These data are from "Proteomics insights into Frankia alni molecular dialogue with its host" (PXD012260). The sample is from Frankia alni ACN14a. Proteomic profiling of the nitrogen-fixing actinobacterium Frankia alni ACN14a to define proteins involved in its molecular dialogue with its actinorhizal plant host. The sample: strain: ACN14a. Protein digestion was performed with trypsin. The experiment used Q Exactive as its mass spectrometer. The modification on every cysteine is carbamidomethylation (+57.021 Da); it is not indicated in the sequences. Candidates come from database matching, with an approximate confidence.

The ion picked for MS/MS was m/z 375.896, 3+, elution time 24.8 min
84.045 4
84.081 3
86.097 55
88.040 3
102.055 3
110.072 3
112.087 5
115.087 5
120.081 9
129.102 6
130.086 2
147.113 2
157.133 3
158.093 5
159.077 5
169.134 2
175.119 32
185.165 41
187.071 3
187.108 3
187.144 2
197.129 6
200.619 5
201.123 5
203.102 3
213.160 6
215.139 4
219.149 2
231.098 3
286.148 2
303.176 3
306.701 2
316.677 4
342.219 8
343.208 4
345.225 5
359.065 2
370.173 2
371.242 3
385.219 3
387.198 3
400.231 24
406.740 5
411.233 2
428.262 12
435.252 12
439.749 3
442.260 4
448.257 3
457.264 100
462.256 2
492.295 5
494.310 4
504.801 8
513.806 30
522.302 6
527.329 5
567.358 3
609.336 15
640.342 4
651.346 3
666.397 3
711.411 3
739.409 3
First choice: VITERVPGVR
Confidence: 99%
Mods: none
Monoisotopic mass: 1124.6666 Da
Explained intensity: 66%
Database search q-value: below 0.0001
Protein's organism: Frankia alni
Stretches of unproven order: P7-V9
Peak identities:
m/z 84.045: Imm-E-H2O
m/z 86.097: Imm-L/I
m/z 102.055: Imm-E
m/z 112.087: Imm-R-NH3
m/z 158.093: y1-NH3
m/z 169.134: VP-CO internal
m/z 175.119: y1
m/z 185.165: a2
m/z 187.144: IT-CO internal
m/z 197.129: VP internal
m/z 203.102: TE-CO internal
m/z 213.160: b2
m/z 215.139: IT internal
m/z 231.098: TE internal
m/z 342.219: y6^2
m/z 385.219: ERV internal
m/z 387.198: TER internal
m/z 406.740: y7^2
m/z 411.233: y4-NH3
m/z 428.262: y4
m/z 448.257: y8-H2O^2
m/z 457.264: y8^2
m/z 504.801: y9-H2O^2
m/z 513.806: y9^2
m/z 527.329: y5